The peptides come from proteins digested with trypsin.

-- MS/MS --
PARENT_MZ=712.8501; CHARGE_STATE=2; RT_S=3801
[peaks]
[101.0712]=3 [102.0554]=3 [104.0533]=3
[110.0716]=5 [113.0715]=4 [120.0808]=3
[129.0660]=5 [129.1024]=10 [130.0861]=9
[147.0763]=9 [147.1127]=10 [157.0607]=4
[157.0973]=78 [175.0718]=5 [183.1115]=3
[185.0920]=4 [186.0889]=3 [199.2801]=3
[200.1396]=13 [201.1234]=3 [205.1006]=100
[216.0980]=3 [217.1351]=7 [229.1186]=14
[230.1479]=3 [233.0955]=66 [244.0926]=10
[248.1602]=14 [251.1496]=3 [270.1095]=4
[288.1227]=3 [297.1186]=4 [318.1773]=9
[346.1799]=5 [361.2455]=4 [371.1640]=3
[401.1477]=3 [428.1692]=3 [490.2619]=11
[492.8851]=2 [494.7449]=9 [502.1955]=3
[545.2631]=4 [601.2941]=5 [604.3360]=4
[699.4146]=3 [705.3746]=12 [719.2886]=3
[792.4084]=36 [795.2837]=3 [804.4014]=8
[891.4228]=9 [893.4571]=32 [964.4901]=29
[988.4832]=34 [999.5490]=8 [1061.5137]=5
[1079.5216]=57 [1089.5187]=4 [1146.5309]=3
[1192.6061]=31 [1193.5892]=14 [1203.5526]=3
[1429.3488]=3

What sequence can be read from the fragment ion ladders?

Precursor record: m/z 712.8501 | charge 2+ | neutral mass 1423.686 Da.

y series | from C-terminus | start H2O + H+ (19.018):
y1 147.1127: +128.0949 = K
y2 248.1602: +101.0475 = T
y3 361.2455: +113.0853 = L/I
y5 604.3360: +243.0905 = a gap that could be D + Q, or E + N, or G + W
y6 705.3746: +101.0386 = T
y7 792.4084: +87.0338 = S
y8 893.4571: +101.0487 = T
y9 964.4901: +71.0330 = A
y10 1079.5216: +115.0315 = D
y11 1192.6061: +113.0845 = L/I
From the last y ion to the intact peptide (MH+): 232.09 = a gap that could be M + T

b series, N-terminal residue first, counted from a proton (1.007):
b2 233.0955: +232.0882 = a gap that could be M + T
b3 346.1799: +113.0844 = L/I

Putting the steps together: [232.0882]LDATST[243.0905]LTK. This is not a full sequence. Leu and Ile weigh the same, so both are written L.

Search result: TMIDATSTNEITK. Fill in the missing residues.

232.0882 = TM (calculated 232.088)
243.0905 = NE (calculated 243.086)
Whole peptide: calculated 1423.686 Da, measured 1423.686.

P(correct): 99%
Fragment ions:
147.1127,y1 +K
248.1602,y2 +T
361.2455,y3 +I
604.3360,y5 +NE
705.3746,y6 +T
792.4084,y7 +S
893.4571,y8 +T
964.4901,y9 +A
1079.5216,y10 +D
1192.6061,y11 +I
233.0955,b2 +TM
346.1799,b3 +I
129.1024,y1-H2O
130.0861,y1-NH3
230.1479,y2-H2O
1061.5137,y10-H2O
205.1006,a2
201.1234,int ID-CO
216.0980,int TN
229.1186,int ID
244.0926,int NE
102.0554,imm(E)
104.0533,imm(M)